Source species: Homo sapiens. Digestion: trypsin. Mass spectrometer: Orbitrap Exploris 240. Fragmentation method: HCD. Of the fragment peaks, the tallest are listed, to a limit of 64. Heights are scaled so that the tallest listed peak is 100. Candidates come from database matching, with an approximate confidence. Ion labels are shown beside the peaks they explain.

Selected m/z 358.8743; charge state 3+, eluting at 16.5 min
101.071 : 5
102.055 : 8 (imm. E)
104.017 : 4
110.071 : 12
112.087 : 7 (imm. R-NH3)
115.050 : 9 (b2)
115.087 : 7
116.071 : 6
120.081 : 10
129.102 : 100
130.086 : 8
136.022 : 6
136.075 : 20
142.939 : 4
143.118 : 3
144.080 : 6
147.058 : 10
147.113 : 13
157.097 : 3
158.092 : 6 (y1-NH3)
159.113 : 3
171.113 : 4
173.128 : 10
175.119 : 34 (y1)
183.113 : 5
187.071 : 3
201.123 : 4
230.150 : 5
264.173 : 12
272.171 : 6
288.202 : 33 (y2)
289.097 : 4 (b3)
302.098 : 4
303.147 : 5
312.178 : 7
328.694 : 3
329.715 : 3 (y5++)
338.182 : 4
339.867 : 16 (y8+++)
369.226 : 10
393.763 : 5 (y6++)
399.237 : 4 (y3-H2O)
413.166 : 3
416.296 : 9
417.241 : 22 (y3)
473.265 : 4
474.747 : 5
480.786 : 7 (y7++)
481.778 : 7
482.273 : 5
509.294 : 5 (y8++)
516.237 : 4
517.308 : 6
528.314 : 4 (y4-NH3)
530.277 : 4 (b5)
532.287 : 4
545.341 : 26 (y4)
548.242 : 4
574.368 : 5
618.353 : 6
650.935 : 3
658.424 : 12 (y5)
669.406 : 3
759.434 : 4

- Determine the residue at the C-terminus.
  Arginine [R].

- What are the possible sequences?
  * GGC[Propionamide]KIKEIR (good, 90%)